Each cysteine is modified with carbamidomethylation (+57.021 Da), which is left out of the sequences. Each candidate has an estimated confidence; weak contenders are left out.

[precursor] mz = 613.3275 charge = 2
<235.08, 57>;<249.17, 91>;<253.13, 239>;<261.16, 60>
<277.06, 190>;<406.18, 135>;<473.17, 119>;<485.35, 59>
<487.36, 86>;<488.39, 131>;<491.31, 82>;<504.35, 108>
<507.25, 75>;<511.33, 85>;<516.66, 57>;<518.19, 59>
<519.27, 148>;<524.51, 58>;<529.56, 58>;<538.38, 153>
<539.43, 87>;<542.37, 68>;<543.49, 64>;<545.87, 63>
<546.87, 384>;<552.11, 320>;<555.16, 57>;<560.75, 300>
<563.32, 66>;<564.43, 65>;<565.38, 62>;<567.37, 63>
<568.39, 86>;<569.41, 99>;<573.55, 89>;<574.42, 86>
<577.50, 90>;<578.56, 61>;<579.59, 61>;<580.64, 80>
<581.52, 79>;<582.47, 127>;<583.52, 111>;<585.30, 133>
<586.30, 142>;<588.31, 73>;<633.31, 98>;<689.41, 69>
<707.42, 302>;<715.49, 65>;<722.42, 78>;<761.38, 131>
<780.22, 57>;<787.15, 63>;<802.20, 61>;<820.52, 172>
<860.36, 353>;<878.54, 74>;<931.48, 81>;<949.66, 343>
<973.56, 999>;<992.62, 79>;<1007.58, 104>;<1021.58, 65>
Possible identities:
1. FEEINKVLFS - very strong
Modified residues: none | Elemental formula: C58H88N12O17 | Calculated monoisotopic mass: 1224.6390 Da | Precursor error: +1.1 ppm | Intensity explained: 47% | Cleavages seen: 8 of 9
Assigned peaks:
<235.08, 57> <y2-H2O>;<249.17, 91> <a2>;<253.13, 239> <y2>;<261.16, 60> <n/a>
<277.06, 190> <b2>;<406.18, 135> <b3>;<473.17, 119> <n/a>;<485.35, 59> <n/a>
<487.36, 86> <b8^2>;<488.39, 131> <n/a>;<491.31, 82> <a4>;<504.35, 108> <n/a>
<507.25, 75> <n/a>;<511.33, 85> <n/a>;<516.66, 57> <n/a>;<518.19, 59> <n/a>
<519.27, 148> <b4>;<524.51, 58> <n/a>;<529.56, 58> <n/a>;<538.38, 153> <n/a>
<539.43, 87> <n/a>;<542.37, 68> <n/a>;<543.49, 64> <n/a>;<545.87, 63> <n/a>
<546.87, 384> <n/a>;<552.11, 320> <n/a>;<555.16, 57> <n/a>;<560.75, 300> <b9^2>
<563.32, 66> <n/a>;<564.43, 65> <n/a>;<565.38, 62> <n/a>;<567.37, 63> <n/a>
<568.39, 86> <n/a>;<569.41, 99> <n/a>;<573.55, 89> <n/a>;<574.42, 86> <n/a>
<577.50, 90> <n/a>;<578.56, 61> <n/a>;<579.59, 61> <n/a>;<580.64, 80> <n/a>
<581.52, 79> <n/a>;<582.47, 127> <n/a>;<583.52, 111> <n/a>;<585.30, 133> <n/a>
<586.30, 142> <n/a>;<588.31, 73> <n/a>;<633.31, 98> <b5>;<689.41, 69> <y6-H2O>
<707.42, 302> <y6>;<715.49, 65> <n/a>;<722.42, 78> <n/a>;<761.38, 131> <b6>
<780.22, 57> <n/a>;<787.15, 63> <n/a>;<802.20, 61> <n/a>;<820.52, 172> <y7>
<860.36, 353> <b7>;<878.54, 74> <n/a>;<931.48, 81> <n/a>;<949.66, 343> <y8>
<973.56, 999> <b8>;<992.62, 79> <n/a>;<1007.58, 104> <n/a>;<1021.58, 65> <n/a>

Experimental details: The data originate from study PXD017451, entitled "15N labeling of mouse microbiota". Recorded for this sample: organism: Mus musculus gut microbiota; material: stool; treatment: 15N-labelled diet; mixture: labelled sample plus unlabelled day 0 reference. Digestion of the proteins employed trypsin. MS/MS on LTQ Orbitrap Elite, fragmentation by CID. Fragments were measured at unit resolution, so match them within 0.5 m/z.